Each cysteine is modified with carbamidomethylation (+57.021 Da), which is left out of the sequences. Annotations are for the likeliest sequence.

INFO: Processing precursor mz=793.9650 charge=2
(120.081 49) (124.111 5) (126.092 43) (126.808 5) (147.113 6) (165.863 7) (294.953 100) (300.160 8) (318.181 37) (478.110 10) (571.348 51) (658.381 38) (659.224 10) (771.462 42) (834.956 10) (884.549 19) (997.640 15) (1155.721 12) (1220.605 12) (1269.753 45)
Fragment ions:
| m/z | ion |
|---|---|
| 147.113 | y1 +K |
| 571.348 | y5 |
| 658.381 | y6 +S |
| 771.462 | y7 +L |
| 884.549 | y8 +I |
| 997.640 | y9 +L |
| 1155.721 | y11 +GT |
| 1269.753 | y12 +N |
| 318.181 | b2 +(+42.01)-FK |
| 120.081 | imm. F |
Potential peptides:
#1 (+42.01)-FKNGTLILSPVDIK 90%
#2 FK(+42.01)NGTLILSPVDIK 5%
Localization is not certain.
Calculated mass: 1585.9079 Da
Matched intensity: 60%
Bonds covered: 8 of 13
Protein: 40S small subunit processome assembly factor 1 (FSAF1, Q8NDD1)
Taxon: Homo sapiens
Order not fixed by the main ion series: F1-K2, G4-T5, P10-I13

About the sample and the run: The sample analysed here came from Homo sapiens. Enzyme used for proteolysis: trypsin. Precursors were fragmented using HCD.